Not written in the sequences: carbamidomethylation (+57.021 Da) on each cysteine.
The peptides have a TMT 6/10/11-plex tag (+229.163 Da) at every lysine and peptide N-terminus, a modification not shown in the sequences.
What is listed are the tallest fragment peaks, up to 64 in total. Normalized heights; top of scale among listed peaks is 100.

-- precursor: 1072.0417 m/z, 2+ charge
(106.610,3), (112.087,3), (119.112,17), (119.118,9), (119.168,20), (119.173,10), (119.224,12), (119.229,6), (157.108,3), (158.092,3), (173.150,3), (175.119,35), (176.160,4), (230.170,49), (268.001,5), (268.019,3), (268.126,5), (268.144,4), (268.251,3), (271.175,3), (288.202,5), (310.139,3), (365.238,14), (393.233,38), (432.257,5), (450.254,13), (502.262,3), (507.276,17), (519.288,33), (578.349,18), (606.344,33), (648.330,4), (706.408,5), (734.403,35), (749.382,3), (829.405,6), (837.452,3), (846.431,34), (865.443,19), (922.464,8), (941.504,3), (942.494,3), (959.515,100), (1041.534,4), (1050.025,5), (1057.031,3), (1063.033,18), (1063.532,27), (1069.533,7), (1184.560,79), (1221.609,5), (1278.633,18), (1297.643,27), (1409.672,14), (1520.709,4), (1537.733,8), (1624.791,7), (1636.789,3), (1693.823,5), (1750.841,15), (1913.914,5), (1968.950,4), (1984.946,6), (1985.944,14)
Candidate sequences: {"YGGVQMGFDLPTESGSLR": 0.99}
Modifications: only the fixed ones
Molecular formula: C91[13C]4H148N23[15N]O30S
Calculated monoisotopic mass: 2142.0618 Da
Precursor error: +3.3 ppm
Share of listed intensity explained: 84%
Bond coverage: 16 of 17
Organism: Oceanidesulfovibrio marinus
Neutral mass: 2142.069 Da
Order not fixed by the main ion series: G15-S16
Peak identities:
- immonium R-NH3, 112.087
- y1-H2O, 157.108
- y1-NH3, 158.092
- y1, 175.119
- cleaved tag, 230.170
- y2-NH3, 271.175
- y2, 288.202
- a1, 365.238
- b1, 393.233
- y4, 432.257
- b2, 450.254
- y5-NH3, 502.262
- b3, 507.276
- y5, 519.288
- a4, 578.349
- b4, 606.344
- y6, 648.330
- a5, 706.408
- b5, 734.403
- y7, 749.382
- y8-NH3, 829.405
- a6, 837.452
- y8, 846.431
- b6, 865.443
- b7, 922.464
- y9-H2O, 941.504
- y9-NH3, 942.494
- y9, 959.515
- a8, 1041.534
- prec-H2O++, 1063.033
- prec-NH3++, 1063.532
- b8, 1069.533
- b9, 1184.560
- y11, 1221.609
- y12, 1278.633
- b10, 1297.643
- y13, 1409.672
- y14-NH3, 1520.709
- y14, 1537.733
- b13, 1624.791
- y15, 1636.789
- y16, 1693.823
- y17, 1750.841
- b17, 1968.950

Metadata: organism=Oceanidesulfovibrio marinus. A sulfate-reducing bacterium isolated from deep-sea cold seep sediment was grown in sulfate-reducing medium with different added sulfur sources (sulfate, thiosulfate, sulfite, sulfide) or incubated in situ at a cold seep versus the laboratory, and its proteome was compared by TMT-labelled quantitative proteomics. The runs are high-pH reverse-phase fractions of a pooled TMT-labelled peptide mixture. Conditions of this sample: run type: fraction series; strain: CS1; material: cells. Proteolysis was carried out with trypsin. MS2 spectra: HCD, acquired on Q Exactive Plus.